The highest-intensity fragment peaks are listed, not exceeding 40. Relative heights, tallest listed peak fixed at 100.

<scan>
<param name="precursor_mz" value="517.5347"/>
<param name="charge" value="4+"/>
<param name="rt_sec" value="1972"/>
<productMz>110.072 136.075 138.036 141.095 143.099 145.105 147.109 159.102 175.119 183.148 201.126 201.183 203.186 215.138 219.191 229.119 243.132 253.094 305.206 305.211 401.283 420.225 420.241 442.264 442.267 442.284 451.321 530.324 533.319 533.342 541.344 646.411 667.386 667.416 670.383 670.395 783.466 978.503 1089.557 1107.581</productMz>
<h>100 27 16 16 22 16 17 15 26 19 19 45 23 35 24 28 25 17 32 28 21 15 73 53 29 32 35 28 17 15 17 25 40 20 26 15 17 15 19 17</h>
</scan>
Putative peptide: [iTRAQ8plex]-HVEIIEM[Oxidation]IDHELIR
Assignment confidence: near certain
Formula: C84[13C]7H151N24[15N]O27S
Calculated mass: 2066.1137 Da
Precursor mass error: -1.9 ppm
Intensity explained: 32%
Bonds covered: 8 of 13
Observed mass: 2066.110 Da
Annotation: 110.072 H immonium, 667.386 y5+, 442.267 b1+, 530.324 y4+, 305.211 intact tag, 670.383 b3+, 175.119 y1+, 401.283 y3+, 541.344 b2+, 1107.581 y9-CH4SO+, 783.466 b4+

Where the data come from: In terms of species, the sample is from Arachis hypogaea. Conditions of this sample: run type: fraction series; material: shell; extract: high-pH reversed-phase peptide fraction; itraq channels: mixed treatment conditions. Proteolytic enzyme: trypsin. Data acquired on TripleTOF 5600.